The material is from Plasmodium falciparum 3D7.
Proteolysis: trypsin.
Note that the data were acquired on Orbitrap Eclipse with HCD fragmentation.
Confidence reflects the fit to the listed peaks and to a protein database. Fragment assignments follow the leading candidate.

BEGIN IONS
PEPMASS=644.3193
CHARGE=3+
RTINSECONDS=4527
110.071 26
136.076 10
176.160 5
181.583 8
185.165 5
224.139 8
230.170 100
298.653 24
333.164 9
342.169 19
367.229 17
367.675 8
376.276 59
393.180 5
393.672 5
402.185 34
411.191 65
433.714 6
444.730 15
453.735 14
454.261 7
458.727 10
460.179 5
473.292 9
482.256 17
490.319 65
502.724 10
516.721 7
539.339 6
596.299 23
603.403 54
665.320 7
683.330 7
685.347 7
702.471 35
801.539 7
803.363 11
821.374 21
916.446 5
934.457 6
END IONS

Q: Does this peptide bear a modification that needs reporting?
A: Yes, record a TMT 6/10/11-plex tag on the N-terminus, phosphorylation on S5, phosphorylation on S6 and a TMT 6/10/11-plex tag on K12.

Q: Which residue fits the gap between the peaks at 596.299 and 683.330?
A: The difference is 87.031, which corresponds to serine (S), residue mass 87.032.

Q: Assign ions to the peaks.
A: {"y1": 376.276, "y2": 490.319, "y3": 603.403, "y4": 702.471, "y5": 801.539, "b1": 367.229, "b2": 482.256, "b3": 596.299, "b3(2+)": 298.653, "b4": 683.330, "b4(2+)": 342.169, "y2-NH3": 473.292, "b4-H2O": 665.320, "b4-H2O(2+)": 333.164, "b6-H3PO4(2+)": 460.179, "b7-H3PO4(2+)": 516.721, "a2": 454.261, "immonium H": 110.071, "whole tag": 230.170}

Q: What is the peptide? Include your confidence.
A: (+229.16)-HDNSS(+79.97)S(+79.97)IVVLNK(+229.16)
Estimated probability: 0.90